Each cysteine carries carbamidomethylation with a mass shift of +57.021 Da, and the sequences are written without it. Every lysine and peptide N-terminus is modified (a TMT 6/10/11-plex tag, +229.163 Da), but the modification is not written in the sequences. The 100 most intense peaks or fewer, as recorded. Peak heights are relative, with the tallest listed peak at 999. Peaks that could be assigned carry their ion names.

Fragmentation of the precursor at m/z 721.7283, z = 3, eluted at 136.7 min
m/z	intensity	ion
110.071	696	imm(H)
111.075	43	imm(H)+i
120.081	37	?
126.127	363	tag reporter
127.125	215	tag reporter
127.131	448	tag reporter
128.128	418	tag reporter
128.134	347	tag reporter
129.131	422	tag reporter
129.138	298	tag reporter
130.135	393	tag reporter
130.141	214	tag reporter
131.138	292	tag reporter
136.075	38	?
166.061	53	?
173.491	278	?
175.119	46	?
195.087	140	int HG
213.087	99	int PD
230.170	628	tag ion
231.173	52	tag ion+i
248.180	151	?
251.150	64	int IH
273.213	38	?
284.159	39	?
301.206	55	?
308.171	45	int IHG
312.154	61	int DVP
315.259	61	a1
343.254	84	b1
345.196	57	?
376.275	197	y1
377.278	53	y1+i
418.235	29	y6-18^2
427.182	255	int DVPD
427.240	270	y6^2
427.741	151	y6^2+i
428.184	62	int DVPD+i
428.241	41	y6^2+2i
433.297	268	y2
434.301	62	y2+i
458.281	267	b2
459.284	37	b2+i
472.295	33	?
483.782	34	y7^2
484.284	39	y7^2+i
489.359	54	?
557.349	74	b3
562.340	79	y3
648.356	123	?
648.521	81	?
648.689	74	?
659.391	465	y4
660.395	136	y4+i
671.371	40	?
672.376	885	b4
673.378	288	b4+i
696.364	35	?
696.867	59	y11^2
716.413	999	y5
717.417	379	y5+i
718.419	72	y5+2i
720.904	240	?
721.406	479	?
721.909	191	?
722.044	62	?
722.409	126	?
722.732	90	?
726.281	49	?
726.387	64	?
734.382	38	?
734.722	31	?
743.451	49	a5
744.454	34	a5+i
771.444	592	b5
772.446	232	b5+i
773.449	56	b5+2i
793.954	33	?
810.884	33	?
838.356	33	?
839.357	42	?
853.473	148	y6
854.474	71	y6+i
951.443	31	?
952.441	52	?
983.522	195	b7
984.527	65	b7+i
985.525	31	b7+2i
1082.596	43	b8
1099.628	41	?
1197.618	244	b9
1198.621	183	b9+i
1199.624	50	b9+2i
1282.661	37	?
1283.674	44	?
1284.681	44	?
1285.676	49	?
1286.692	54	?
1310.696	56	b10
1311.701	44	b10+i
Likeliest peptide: IDVDVPDVDIHGPEGK, 99%
Mods: only the fixed ones; Molecular formula: C90[13C]8H157N21[15N]2O31; Monoisotopic mass: 2162.1625 Da; Precursor mass error: +0.3 ppm; Share of listed intensity explained: 80%; Bonds covered: 14 of 15; Stretches of unproven order: P6-D7

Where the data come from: The biological source of the sample is Sus scrofa domesticus. Experimental condition: strain: Large White; material: myocardial tissue. For digestion, trypsin was used. Measured on Orbitrap Fusion (HCD).